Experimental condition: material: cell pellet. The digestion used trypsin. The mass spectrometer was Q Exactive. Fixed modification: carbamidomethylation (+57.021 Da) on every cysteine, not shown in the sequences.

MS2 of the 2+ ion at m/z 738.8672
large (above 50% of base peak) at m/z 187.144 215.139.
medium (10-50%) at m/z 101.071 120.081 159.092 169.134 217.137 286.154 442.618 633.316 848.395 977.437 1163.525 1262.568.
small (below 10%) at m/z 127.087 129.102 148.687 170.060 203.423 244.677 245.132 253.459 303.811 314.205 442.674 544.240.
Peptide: TIVWENTGAGSWR
Posterior probability: 90%
Molecular formula: C66H97N19O20; Precursor mass error: +2.8 ppm; Cleavages seen: 5 of 12; Observed mass: 1475.720 Da
Assignments: imm. W = 159.09; a2 = 187.14; b2 = 215.14; int. VW = 286.15; b3 = 314.21; y6 = 633.32; y8 = 848.40; y9 = 977.44; y10 = 1163.53; y11 = 1262.57